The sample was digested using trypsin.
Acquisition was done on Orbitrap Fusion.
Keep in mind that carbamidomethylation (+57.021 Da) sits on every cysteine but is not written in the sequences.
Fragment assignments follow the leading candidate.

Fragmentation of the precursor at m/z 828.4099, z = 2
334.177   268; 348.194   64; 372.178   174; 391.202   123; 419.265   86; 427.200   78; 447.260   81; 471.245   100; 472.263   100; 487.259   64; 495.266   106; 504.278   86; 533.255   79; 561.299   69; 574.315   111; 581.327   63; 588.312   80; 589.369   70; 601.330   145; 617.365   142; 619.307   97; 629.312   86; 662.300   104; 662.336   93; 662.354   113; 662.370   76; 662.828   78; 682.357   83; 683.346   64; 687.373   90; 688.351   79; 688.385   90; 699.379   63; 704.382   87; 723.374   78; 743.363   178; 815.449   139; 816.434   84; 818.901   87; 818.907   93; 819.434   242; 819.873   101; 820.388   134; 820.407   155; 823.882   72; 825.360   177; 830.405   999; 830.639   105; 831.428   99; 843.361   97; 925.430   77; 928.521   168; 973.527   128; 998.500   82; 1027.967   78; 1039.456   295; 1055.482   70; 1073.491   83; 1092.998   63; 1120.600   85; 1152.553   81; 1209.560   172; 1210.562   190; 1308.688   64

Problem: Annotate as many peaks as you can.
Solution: 334.177 is b3; 419.265 is a4; 447.260 is b4; 504.278 is b5; 533.255 is y4; 589.369 is a6; 617.365 is b6; 662.300 is y5; 743.363 is y12++; 825.360 is y6; 1039.456 is y8; 1152.553 is y9; 1209.560 is y10; 1210.562 is y10 M+1

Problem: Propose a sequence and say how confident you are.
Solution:
* IGYLGIDVYEQEEK, 0.99